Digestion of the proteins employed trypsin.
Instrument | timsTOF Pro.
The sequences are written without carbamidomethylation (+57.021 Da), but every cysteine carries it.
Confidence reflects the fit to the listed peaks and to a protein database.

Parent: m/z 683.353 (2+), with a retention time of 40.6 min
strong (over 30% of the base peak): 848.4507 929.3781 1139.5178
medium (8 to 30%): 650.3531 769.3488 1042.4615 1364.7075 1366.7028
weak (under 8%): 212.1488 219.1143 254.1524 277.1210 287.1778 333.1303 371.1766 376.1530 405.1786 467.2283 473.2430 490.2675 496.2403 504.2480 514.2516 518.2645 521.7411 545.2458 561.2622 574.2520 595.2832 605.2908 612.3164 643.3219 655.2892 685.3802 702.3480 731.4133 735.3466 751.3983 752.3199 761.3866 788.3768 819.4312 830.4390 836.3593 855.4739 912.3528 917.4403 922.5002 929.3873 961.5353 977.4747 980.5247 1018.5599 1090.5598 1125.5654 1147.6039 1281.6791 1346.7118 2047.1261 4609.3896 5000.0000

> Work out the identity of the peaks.
650.3531 is y5 | 751.3983 is y6 | 848.4507 is y7 | 961.5353 is y8 | 1018.5599 is y9 | 1147.6039 is y10 | 219.1143 is b2 | 405.1786 is b4 | 518.2645 is b5 | 830.4390 is y7-H2O | 490.2675 is a5 | 376.1530 is int(PYD) | 504.2480 is int(PYDK) | 574.2520 is int(PTPYD) | 702.3480 is int(PTPYDK)

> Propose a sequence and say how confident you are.
1. AFEGIPTPYDKK (high, 99%)

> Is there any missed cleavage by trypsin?
The missed-cleavage count is 1, with no cut after K11.

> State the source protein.
Large ribosomal subunit protein uL13 (EDS130_LOCUS13421, A0A814EGL3, Adineta ricciae), residues 119 to 130 (other genes whose proteins hold it: 4).